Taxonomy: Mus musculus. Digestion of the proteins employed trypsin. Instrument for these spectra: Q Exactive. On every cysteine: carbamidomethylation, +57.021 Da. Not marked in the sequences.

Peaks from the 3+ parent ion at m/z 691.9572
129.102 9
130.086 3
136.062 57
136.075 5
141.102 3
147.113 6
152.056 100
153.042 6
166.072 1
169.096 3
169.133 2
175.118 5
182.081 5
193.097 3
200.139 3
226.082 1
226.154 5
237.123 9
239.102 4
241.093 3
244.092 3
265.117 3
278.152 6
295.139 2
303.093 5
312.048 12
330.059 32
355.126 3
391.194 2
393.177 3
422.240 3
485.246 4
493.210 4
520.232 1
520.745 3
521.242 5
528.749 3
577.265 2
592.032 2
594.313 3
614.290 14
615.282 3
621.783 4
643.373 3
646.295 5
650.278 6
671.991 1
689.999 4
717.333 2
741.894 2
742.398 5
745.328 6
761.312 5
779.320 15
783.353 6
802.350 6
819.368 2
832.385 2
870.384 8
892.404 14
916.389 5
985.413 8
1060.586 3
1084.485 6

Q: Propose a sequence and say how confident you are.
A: NRDVEMGNS(ph)VIEENEMK
Reliability: 99%
Also possible: nothing close

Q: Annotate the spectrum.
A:
- y6, 779.32
- y7, 892.40
- b5, 614.29
- y1-H2O, 129.10
- b9-H3PO4, 985.41
- b6, 745.33
- y2, 278.15
- y5, 650.28
- y1, 147.11
- b10-H3PO4, 1084.49
- b7, 802.35
- b8, 916.39
- y4, 521.24
- y6-H2O, 761.31
- b9-H3PO4²⁺, 493.21
- b4, 485.25
- y1-NH3, 130.09
- a6, 717.33

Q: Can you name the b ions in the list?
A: b4, b5, b6, b7 and b8.

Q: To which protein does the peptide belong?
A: Excitatory amino acid transporter 1 (Slc1a3, P56564), residues 504 to 520.